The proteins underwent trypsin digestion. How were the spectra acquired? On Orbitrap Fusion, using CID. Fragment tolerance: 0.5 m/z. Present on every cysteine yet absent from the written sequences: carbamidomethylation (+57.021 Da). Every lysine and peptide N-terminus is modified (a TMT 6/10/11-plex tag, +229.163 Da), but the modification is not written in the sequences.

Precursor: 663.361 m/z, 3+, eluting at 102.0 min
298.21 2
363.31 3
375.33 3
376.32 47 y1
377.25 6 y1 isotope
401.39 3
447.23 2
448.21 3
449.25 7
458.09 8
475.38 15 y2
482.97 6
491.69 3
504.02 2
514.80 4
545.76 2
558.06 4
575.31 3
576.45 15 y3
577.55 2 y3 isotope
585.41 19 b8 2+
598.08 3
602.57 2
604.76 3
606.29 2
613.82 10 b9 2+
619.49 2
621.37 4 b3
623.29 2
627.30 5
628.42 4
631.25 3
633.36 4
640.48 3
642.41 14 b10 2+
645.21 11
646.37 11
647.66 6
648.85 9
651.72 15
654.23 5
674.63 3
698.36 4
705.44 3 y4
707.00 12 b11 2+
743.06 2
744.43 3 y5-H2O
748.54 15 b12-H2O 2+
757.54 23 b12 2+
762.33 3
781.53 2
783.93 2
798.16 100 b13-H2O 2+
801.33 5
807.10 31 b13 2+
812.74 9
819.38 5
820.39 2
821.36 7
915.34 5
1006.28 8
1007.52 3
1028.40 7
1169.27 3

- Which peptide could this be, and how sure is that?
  {"VYESIGQYGGETVK": 0.99}

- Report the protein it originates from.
  Protein PALS1 (PALS1, Q8N3R9), residues 242 to 255.